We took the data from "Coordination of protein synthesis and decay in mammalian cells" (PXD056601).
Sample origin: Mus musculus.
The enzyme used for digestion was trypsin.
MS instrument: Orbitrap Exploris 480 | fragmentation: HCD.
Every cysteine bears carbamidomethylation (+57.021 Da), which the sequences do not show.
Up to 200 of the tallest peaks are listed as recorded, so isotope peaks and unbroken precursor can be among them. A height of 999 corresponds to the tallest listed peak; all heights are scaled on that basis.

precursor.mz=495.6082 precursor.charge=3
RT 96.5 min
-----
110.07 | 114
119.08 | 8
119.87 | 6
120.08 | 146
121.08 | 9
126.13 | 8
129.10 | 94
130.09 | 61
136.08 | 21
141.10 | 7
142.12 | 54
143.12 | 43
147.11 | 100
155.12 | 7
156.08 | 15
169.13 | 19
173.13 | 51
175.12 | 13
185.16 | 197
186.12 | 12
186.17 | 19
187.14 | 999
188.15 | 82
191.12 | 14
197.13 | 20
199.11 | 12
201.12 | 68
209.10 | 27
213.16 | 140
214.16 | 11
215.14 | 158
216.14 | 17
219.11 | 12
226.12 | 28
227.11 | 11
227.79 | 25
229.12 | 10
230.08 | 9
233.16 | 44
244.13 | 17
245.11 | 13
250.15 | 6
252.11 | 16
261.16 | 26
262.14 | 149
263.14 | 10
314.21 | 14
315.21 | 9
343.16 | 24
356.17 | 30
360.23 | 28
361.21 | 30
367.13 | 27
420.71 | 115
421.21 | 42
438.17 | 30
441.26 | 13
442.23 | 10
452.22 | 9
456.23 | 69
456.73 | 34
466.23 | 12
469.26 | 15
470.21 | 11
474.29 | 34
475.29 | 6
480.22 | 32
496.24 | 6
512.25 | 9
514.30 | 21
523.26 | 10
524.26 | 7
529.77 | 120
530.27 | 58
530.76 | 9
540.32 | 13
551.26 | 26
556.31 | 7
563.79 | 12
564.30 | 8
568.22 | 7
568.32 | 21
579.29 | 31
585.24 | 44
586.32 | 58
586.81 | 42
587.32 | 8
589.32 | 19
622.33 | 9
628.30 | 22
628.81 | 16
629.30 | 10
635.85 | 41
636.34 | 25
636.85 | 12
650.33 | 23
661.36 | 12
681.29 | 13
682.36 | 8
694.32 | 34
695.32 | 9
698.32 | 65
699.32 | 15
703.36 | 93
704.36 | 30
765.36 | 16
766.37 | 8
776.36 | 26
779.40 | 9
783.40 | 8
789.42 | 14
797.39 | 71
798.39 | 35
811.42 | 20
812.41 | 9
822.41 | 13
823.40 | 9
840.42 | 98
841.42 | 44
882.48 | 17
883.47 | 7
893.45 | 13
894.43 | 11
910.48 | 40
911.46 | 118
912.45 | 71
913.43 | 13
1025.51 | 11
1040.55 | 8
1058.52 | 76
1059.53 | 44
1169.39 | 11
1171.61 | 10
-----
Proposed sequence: TIVLFAHNDLVDK [almost certain]
Mods: none
Chemical formula: C68H109N17O20
Cleavages seen: 11 of 12
Protein match: DNA replication licensing factor MCM4 (Mcm4, P49717)
Position in protein: 368-380
Species: Mus musculus
Precursor neutral mass: 1483.803 Da
Specificity: one end was not made by the enzyme
Stretches of unproven order: T1-I2
Annotated peaks: a2 187.14 | internal IV-28 185.16 | b2 215.14 | y2 262.14 | immonium F 120.08 | internal IV 213.16 | y9(2+) 529.77 | y8 911.46 | y7(2+) 420.71 | immonium H 110.07 | y1 147.11 | y7 840.42 | y1-18 129.10 | y6 703.36 | a2+i 188.15 | y9 1058.52 | y8(2+) 456.23 | internal DL-28 201.12 | y1-17 130.09 | y9(2+)+i 530.27 | internal LF-28 233.16 | y7+i 841.42 | y7(2+)+i 421.21 | y11(2+) 635.85 | y8(2+)+i 456.73 | y4 474.29 | internal HNDL 480.22 | internal FAH 356.17 | internal AHND 438.17 | y3 361.21 | y6+i 704.36 | internal VLF 360.23 | internal HND 367.13 | internal AH 209.10 | internal LF 261.16 | y11(2+)+i 636.34 | internal NDL 343.16 | b2-18 197.13 | internal IV-28+i 186.17 | y5 589.32 | b2+i 216.14 | y2-18 244.13 | internal HN 252.11 | internal LFAH 469.26 | b3 314.21 | internal FA-28 191.12 | y2-17 245.11 | y8-18 893.45 | y7-18 822.41 | internal FA 219.11 | y8-17 894.43 | internal FAHN 470.21 | internal IV+i 214.16 | internal DL 229.12 | internal NDLV 442.23 | y10 1171.61 | y2+i 263.14 | immonium F+i 121.08 | y7-17 823.40 | y9(2+)+2i 530.76 | internal ND 230.08 | y4+i 475.29